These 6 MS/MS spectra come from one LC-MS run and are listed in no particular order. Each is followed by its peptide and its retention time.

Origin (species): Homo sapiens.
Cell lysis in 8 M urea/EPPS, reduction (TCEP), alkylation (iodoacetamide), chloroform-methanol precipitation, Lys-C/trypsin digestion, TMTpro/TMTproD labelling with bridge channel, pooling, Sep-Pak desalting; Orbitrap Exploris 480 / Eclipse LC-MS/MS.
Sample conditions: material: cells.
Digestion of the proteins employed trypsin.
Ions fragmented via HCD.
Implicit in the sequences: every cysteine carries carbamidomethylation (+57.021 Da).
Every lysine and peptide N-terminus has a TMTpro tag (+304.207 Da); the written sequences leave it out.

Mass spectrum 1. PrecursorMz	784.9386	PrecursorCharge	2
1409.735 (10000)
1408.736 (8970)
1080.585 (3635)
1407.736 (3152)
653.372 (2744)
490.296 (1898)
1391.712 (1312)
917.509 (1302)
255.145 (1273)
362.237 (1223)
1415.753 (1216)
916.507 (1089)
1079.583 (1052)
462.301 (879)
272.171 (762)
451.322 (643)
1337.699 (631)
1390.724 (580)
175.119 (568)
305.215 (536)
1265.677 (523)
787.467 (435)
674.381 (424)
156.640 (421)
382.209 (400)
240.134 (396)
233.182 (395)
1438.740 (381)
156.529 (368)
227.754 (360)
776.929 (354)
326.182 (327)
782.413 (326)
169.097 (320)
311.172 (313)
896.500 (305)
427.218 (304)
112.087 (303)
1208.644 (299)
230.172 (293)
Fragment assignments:
| m/z | ion |
|---|---|
| 175.119 | y1 |
| 272.171 | y2 |
| 653.372 | y7 |
| 782.413 | y8 |
| 1079.583 | y11 |
| 362.237 | b1 |
| 490.296 | b2 |
| 674.381 | b4 |
| 787.467 | b5 |
| 916.507 | b6 |
| 255.145 | y2-NH3 |
| 326.182 | y3-NH3 |
| 1208.644 | b10-H2O |
| 462.301 | a2 |
| 240.134 | internal PAA |
| 311.172 | internal PAAA |
| 382.209 | internal PAAAA |
| 427.218 | internal PSLE |
| 112.087 | imm. R-NH3 |
| 305.215 | cleaved tag |
Best match: GQPSLEPAAAAPR
Reliability: 99%
Retention time: 23.6 min

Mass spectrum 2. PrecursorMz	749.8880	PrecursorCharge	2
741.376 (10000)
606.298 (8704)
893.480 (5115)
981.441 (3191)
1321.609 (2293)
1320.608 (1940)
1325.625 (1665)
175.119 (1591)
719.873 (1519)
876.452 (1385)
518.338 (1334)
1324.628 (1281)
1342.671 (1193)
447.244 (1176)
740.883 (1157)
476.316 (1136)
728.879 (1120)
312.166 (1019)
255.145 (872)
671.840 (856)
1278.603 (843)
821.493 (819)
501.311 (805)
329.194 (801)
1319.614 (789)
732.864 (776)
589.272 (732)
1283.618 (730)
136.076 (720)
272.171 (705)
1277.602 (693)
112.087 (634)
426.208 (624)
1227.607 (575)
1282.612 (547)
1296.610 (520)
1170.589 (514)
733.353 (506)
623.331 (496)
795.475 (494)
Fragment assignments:
| m/z | ion |
|---|---|
| 175.119 | y1 |
| 272.171 | y2 |
| 329.194 | y3 |
| 606.298 | y5 |
| 981.441 | y8 |
| 518.338 | b2 |
| 893.480 | b5 |
| 447.244 | b5++ |
| 1170.589 | b7 |
| 1227.607 | b8 |
| 255.145 | y2-NH3 |
| 312.166 | y3-NH3 |
| 426.208 | y4-NH3 |
| 589.272 | y5-NH3 |
| 501.311 | b2-NH3 |
| 876.452 | b5-NH3 |
| 740.883 | prec-H2O++ |
| 741.376 | prec-NH3++ |
| 112.087 | imm. R-NH3 |
| 136.076 | imm. Y |
Best match: GRPYDYNGPR
Reliability: 99%
Retention time: 11.9 min

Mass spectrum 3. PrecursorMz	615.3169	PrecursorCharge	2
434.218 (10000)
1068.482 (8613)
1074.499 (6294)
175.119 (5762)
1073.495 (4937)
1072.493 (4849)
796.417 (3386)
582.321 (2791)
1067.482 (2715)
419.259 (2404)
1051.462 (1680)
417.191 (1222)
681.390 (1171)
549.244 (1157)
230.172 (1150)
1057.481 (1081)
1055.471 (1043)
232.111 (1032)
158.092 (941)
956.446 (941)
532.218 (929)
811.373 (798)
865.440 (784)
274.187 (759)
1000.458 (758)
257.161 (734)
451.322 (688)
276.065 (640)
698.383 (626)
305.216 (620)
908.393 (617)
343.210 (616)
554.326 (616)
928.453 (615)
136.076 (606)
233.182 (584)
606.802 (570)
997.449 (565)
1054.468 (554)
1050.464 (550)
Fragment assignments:
| m/z | ion |
|---|---|
| 175.119 | y1 |
| 274.187 | y2 |
| 434.218 | y3 |
| 549.244 | y4 |
| 811.373 | y6 |
| 419.259 | b1 |
| 582.321 | b2 |
| 681.390 | b3 |
| 796.417 | b4 |
| 956.446 | b5 |
| 158.092 | y1-NH3 |
| 257.161 | y2-NH3 |
| 417.191 | y3-NH3 |
| 532.218 | y4-NH3 |
| 554.326 | a2 |
| 928.453 | a5 |
| 606.802 | prec-NH3++ |
| 276.065 | internal DC |
| 136.076 | imm. Y |
| 305.216 | cleaved tag |
Best match: NYVDCVR
Reliability: 99%
Retention time: 18.0 min

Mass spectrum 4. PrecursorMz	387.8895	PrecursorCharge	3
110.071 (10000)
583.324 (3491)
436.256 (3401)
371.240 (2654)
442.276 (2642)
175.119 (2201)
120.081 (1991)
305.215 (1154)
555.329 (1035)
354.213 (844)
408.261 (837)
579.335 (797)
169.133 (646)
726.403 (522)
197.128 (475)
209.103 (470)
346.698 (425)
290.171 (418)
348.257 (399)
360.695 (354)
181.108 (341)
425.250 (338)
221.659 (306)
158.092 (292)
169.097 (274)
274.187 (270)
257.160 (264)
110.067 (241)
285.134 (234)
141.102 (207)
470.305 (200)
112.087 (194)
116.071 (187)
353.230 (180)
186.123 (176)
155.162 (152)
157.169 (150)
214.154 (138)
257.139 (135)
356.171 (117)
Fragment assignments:
| m/z | ion |
|---|---|
| 175.119 | y1 |
| 274.187 | y2 |
| 371.240 | y3 |
| 186.123 | y3++ |
| 442.276 | y4 |
| 579.335 | y5 |
| 290.171 | y5++ |
| 726.403 | y6 |
| 436.256 | b1 |
| 583.324 | b2 |
| 360.695 | b3++ |
| 158.092 | y1-NH3 |
| 257.160 | y2-NH3 |
| 353.230 | y3-H2O |
| 354.213 | y3-NH3 |
| 425.250 | y4-NH3 |
| 408.261 | a1 |
| 555.329 | a2 |
| 141.102 | internal AP-CO |
| 169.097 | internal AP |
| 169.133 | internal PV-CO |
| 181.108 | internal HA-CO |
| 197.128 | internal PV |
| 209.103 | internal HA |
| 257.139 | internal FH-CO |
| 285.134 | internal FH |
| 356.171 | internal FHA |
| 110.071 | imm. H |
| 112.087 | imm. R-NH3 |
| 120.081 | imm. F |
| 305.215 | cleaved tag |
Best match: MFHAPVR
Reliability: 99%
Retention time: 22.1 min

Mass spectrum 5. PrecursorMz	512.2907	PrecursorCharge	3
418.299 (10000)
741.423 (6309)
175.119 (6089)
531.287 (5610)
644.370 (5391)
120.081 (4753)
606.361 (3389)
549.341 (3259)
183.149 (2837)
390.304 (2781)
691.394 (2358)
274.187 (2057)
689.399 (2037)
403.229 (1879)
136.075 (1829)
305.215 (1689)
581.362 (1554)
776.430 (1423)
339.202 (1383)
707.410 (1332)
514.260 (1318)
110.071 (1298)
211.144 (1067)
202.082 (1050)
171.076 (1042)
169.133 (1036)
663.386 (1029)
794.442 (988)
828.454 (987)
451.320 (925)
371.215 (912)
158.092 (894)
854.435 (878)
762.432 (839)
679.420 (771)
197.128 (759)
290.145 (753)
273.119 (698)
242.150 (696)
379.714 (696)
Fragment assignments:
| m/z | ion |
|---|---|
| 175.119 | y1 |
| 290.145 | y2 |
| 403.229 | y3 |
| 531.287 | y4 |
| 644.370 | y5 |
| 741.423 | y6 |
| 371.215 | y6++ |
| 828.454 | y7 |
| 418.299 | b1 |
| 549.341 | b2 |
| 606.361 | b3 |
| 707.410 | b4 |
| 794.442 | b5 |
| 158.092 | y1-NH3 |
| 273.119 | y2-NH3 |
| 514.260 | y4-NH3 |
| 689.399 | b4-H2O |
| 776.430 | b5-H2O |
| 390.304 | a1 |
| 183.149 | internal PL-CO |
| 211.144 | internal PL |
| 242.150 | internal LQ |
| 339.202 | internal PLQ |
| 305.215 | cleaved tag |
Best match: IMGTSPLQIDR
Reliability: 99%
Retention time: 58.0 min

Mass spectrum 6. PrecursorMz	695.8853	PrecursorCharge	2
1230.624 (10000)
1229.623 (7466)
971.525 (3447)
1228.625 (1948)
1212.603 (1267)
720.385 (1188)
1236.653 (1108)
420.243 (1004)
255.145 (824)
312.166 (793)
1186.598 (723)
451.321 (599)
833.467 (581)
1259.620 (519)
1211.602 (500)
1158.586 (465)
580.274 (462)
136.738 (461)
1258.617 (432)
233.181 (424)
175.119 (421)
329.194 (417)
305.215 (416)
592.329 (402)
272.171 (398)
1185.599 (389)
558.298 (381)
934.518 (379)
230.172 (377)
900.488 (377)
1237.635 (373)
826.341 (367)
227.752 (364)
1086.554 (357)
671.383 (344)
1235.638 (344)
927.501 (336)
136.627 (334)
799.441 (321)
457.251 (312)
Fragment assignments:
| m/z | ion |
|---|---|
| 175.119 | y1 |
| 272.171 | y2 |
| 329.194 | y3 |
| 457.251 | y4 |
| 558.298 | y5 |
| 671.383 | y6 |
| 799.441 | y7 |
| 900.488 | y8 |
| 971.525 | y9 |
| 420.243 | b1 |
| 592.329 | b3 |
| 720.385 | b4 |
| 833.467 | b5 |
| 934.518 | b6 |
| 255.145 | y2-NH3 |
| 312.166 | y3-NH3 |
| 305.215 | cleaved tag |
Best match: DATQITQGPR
Reliability: 99%
Retention time: 15.8 min